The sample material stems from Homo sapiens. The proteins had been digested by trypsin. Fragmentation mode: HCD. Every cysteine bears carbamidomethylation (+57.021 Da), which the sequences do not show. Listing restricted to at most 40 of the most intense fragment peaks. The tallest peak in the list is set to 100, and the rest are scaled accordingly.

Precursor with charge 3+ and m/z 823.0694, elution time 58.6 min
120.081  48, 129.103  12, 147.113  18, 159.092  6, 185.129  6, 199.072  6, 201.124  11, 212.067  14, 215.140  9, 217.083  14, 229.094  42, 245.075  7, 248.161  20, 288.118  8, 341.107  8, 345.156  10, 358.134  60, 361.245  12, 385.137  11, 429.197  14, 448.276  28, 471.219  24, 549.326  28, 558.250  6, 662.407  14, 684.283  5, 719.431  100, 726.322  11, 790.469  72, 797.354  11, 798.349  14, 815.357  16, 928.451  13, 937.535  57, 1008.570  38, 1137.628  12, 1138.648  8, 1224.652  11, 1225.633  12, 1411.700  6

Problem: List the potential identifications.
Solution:
1) NNEISWAIEDASEAFAGLTSLTK (confidence 0.99)

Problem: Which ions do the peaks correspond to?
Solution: y7 719.43, y8 790.47, b3 358.13, y9 937.54, immonium F 120.08, b2 229.09, y10 1008.57, y5 549.33, y4 448.28, b4 471.22, y2 248.16, y1 147.11, b7 815.36, b2-17 212.07, AIED internal 429.20, b7-17 798.35, y6 662.41, SE internal 217.08, b8 928.45, y1-18 129.10, y11 1137.63, y3 361.25, b7-18 797.35, y12 1224.65, IS internal 201.12, b6-18 726.32, SWA internal 345.16, LT internal 215.14, b3-17 341.11, ASE internal 288.12, ED internal 245.08, immonium W 159.09, SE-18 internal 199.07, AI internal 185.13, b5 558.25

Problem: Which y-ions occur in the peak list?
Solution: y1, y2, y3, y4, y5, y6, y7, y8, y9, y10, y11 and y12.

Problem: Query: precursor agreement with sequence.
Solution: That is an error of -2.1 ppm, since the calculated m/z is 823.0711.

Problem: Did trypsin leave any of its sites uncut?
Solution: Missed cleavages: none.

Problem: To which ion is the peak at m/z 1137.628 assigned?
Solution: Ion: y11. m/z: 1137.628. Corresponds to the last 11 residues (EAFAGLTSLTK), charge 1+.